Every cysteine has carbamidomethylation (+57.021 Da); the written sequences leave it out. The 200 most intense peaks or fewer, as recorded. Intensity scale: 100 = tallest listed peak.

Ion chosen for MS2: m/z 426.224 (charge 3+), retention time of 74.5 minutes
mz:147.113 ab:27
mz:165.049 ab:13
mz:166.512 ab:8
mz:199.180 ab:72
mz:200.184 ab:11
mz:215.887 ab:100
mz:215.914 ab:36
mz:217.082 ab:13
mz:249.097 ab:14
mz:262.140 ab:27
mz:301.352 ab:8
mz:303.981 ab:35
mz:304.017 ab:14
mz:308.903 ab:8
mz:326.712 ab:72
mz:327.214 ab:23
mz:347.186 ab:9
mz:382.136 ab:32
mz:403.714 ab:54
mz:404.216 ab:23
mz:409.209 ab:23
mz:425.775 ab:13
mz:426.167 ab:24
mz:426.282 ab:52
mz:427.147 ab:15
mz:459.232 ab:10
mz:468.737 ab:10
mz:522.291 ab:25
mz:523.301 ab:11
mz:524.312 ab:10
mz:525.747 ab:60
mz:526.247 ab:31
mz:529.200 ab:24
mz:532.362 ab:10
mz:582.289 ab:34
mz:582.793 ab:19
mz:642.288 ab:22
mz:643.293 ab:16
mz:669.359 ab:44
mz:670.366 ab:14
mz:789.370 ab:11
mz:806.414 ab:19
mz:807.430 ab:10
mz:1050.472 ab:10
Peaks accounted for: 147.113 = y1 | 262.140 = y2 | 409.209 = y3 | 522.291 = y4 | 669.359 = y5 | 806.414 = y6 | 403.714 = y6^2 | 1050.472 = y8 | 525.747 = y8^2 | 582.289 = y9^2 | 459.232 = y7-H2O^2 | 199.180 = a2 | 382.136 = DEH internal | 529.200 = DEHF internal | 200.184 = a2 M+1 | 404.216 = y6^2 M+1 | 526.247 = y8^2 M+1 | 582.793 = y9^2 M+1 | 670.366 = y5 M+1
Candidate peptides:
* LIDEHFLFDK - 99%
Formula: C61H89N13O17
Explained intensity: 50%
Precursor neutral mass: 1275.650 Da
Residues the ladder does not order: D3-E4

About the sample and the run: Sample source (organism): Danio rerio. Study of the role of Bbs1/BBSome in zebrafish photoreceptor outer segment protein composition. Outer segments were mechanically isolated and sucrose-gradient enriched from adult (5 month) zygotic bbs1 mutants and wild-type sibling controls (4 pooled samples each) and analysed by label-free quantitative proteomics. Sample conditions: material: photoreceptor outer segments (retina); genotype: bbs1 knockout; time: adult, 5 months; extract: sucrose gradient enriched outer segments. Proteins were proteolysed with trypsin. Precursors were fragmented using HCD; instrument: Q Exactive HF.